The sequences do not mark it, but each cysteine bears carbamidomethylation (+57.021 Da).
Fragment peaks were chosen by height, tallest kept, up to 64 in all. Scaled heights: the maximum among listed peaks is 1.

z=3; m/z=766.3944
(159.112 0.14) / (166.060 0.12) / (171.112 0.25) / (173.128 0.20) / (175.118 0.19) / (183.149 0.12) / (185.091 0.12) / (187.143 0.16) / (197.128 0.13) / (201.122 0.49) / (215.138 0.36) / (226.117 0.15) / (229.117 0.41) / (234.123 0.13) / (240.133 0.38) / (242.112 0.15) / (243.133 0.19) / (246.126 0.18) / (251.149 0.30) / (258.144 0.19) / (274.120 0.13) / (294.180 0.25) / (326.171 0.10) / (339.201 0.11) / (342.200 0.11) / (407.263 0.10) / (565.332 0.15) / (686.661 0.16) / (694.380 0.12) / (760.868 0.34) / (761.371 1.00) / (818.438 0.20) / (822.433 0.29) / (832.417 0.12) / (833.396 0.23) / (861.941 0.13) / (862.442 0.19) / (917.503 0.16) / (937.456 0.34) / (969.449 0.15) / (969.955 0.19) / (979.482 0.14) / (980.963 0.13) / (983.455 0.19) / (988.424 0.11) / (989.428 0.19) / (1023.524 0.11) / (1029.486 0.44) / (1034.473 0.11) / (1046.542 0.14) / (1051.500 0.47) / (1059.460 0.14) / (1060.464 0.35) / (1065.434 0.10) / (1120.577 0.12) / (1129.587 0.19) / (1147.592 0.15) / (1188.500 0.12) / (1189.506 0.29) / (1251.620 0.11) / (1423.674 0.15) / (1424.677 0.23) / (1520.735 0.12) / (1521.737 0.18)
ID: KYPITTNVETVNDGAESALFK (prob. 0.99)
Modifications: none | Molecular formula: C102H161N25O35 | Monoisotopic mass: 2296.1587 Da | Precursor error: +1.2 ppm | Cleavages seen: 11 of 20 | Observed mass: 2296.161 Da
Matched peaks:
1051.500	y10
937.456	y9
822.433	y8
294.180	y2
818.438	b7
1129.587	b10-H2O
917.503	b8
565.332	y5
1147.592	b10
1046.542	b9
694.380	y6
1251.620	y12
1034.473	y10-NH3
407.263	y3

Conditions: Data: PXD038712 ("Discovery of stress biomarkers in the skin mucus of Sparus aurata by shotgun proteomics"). organism=Sparus aurata. Recorded for this sample: material: skin mucus; treatment: hypoxia. Proteolysis: trypsin. The measurements were made on Q Exactive.